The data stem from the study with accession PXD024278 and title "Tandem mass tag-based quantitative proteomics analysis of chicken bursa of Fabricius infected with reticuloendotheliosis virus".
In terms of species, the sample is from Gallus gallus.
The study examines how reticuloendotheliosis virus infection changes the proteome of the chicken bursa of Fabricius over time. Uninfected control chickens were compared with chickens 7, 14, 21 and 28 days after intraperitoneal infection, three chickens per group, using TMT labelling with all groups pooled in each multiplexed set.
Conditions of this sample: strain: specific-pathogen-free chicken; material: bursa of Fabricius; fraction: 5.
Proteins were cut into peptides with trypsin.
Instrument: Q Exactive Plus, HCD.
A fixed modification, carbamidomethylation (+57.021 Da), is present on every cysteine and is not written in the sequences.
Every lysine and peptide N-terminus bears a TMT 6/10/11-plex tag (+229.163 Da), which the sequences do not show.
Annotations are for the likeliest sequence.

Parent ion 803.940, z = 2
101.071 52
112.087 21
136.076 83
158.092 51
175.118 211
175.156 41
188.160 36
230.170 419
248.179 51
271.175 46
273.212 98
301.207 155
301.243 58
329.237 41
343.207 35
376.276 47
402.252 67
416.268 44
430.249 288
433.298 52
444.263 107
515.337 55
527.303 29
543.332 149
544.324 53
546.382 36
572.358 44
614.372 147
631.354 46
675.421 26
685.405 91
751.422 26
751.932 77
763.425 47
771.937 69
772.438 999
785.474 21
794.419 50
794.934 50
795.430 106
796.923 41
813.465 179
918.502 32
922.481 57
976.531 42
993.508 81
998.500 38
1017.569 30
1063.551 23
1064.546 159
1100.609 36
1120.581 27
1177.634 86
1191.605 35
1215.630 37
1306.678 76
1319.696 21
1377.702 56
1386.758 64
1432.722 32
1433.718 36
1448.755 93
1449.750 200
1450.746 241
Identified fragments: y1 (175.12), y3 (416.27), y5 (544.32), y6 (631.35), y7 (794.42), y8 (922.48), y9 (993.51), y10 (1064.55), y11 (1177.63), y12 (1306.68), b1 (301.21), b2 (430.25), b3 (543.33), b4 (614.37), b5 (685.41), b6 (813.47), b7 (976.53), b8 (1063.55), b9 (1120.58), b10 (1191.61), b11 (1319.70), y1-NH3 (158.09), y2-NH3 (271.18), y5-NH3 (527.30), a1 (273.21), a2 (402.25), a3 (515.34), a6 (785.47), parent-H2O²⁺ (794.93), parent-NH3²⁺ (795.43), imm(Q) (101.07), imm(R-NH3) (112.09), imm(Y) (136.08), intact tag (230.17)
Proposed sequence: AQ[Deamidated]IAAQYSGAQLR
Confidence in the match: firm, 99%
Theoretical neutral mass: 1605.8678 Da; Share of listed intensity explained: 53%; Cleavages seen: 12 of 12; Order not shown by the fragments: none